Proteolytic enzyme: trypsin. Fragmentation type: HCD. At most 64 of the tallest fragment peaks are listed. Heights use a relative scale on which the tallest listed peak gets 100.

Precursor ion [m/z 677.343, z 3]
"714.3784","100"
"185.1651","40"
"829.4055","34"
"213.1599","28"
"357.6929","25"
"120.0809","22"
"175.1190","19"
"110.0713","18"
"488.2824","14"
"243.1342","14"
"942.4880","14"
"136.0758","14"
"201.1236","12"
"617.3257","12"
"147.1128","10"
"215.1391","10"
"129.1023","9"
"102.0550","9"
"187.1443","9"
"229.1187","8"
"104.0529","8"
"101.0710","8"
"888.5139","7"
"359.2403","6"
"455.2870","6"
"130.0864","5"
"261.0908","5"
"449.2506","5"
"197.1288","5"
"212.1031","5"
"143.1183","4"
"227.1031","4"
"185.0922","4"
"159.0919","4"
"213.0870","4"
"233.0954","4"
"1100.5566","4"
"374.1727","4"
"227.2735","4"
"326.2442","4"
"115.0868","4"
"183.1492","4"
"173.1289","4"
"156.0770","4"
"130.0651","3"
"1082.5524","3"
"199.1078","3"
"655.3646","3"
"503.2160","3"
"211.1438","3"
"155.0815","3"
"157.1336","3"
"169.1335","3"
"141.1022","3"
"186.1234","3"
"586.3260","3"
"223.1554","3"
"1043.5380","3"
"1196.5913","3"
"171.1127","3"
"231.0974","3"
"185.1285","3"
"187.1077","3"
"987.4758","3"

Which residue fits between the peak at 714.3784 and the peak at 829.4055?
Gap: 115.0271 | Match: aspartate (D) | Residue mass: 115.0269

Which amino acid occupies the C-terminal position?
Arginine, R.

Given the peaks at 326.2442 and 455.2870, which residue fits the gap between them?
gap=129.0428; residue=glutamate (E); residue mass=129.0426

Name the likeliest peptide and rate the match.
{"LVIEMETNGTIDPEEAIR": 0.99}

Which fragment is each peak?
- 175.1190: y1
- 359.2403: y3
- 488.2824: y4
- 617.3257: y5
- 714.3784: y6
- 357.6929: y6^2
- 829.4055: y7
- 942.4880: y8
- 1043.5380: y9
- 1100.5566: y10
- 213.1599: b2
- 326.2442: b3
- 455.2870: b4
- 586.3260: b5
- 987.4758: b9
- 1082.5524: y10-H2O
- 1196.5913: y11-H2O
- 185.1651: a2
- 157.1336: internal AI-CO
- 185.0922: internal DP-CO
- 185.1285: internal AI
- 187.1443: internal TI-CO
- 197.1288: internal TI-H2O
- 199.1078: internal PE-CO
- 201.1236: internal ID-CO
- 213.0870: internal DP
- 215.1391: internal TI
- 227.1031: internal PE
- 229.1187: internal ID
- 231.0974: internal ET
- 233.0954: internal EM-CO
- 243.1342: internal IE
- 261.0908: internal EM
- 374.1727: internal IEM
- 503.2160: internal IEME
- 102.0550: immonium E
- 104.0529: immonium M

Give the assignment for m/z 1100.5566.
The ion y10 accounts for m/z 1100.5566: the last 10 residues (GTIDPEEAIR), charge 1+.

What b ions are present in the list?
b2, b3, b4, b5 and b9.

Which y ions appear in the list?
y1, y3, y4, y5, y6, y7, y8, y9 and y10.

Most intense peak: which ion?
m/z 714.3784 is assigned as y6, that is, the last 6 residues (PEEAIR), charge 1+.